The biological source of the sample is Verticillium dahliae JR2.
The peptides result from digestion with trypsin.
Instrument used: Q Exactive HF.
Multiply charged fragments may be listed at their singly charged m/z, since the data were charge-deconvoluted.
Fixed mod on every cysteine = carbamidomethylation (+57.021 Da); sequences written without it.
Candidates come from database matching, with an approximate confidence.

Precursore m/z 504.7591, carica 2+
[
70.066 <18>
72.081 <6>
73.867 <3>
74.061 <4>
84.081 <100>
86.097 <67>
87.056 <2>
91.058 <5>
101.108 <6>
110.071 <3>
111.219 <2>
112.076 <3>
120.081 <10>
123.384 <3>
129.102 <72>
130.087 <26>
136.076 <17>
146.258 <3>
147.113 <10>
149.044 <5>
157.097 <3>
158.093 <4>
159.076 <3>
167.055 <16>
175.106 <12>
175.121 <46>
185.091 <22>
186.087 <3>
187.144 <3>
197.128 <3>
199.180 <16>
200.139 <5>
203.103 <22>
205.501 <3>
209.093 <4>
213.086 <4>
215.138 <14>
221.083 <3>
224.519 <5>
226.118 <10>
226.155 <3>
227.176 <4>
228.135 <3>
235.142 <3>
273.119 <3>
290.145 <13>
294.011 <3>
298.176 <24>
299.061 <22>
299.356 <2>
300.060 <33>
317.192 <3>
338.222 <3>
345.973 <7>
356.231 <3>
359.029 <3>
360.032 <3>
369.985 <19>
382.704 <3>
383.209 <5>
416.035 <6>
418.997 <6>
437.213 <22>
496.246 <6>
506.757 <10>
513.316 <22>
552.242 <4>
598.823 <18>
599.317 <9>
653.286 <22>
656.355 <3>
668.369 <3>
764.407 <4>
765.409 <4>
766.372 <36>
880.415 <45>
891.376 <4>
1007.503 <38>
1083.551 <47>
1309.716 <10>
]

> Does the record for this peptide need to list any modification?
No.

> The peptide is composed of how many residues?
The peptide has 8 residues.

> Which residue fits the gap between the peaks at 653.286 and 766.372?
The observed gap, 113.086, agrees with the residue mass of leucine or isoleucine (L/I), 113.084.

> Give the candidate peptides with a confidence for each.
KNLTDFDR
ID confidence: 0.99

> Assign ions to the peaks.
74.061 imm T, 84.081 imm K-NH3, 86.097 imm L/I, 87.056 imm N, 101.108 a(1), 120.081 imm F, 158.093 y(1)-NH3, 175.121 y(1), 226.118 b(2)-NH3, 273.119 y(2)-NH3, 290.145 y(2), 338.222 b(3)-H2O, 356.231 b(3), 437.213 y(3), 496.246 prec-NH3++, 552.242 y(4), 653.286 y(5), 766.372 y(6), 880.415 y(7)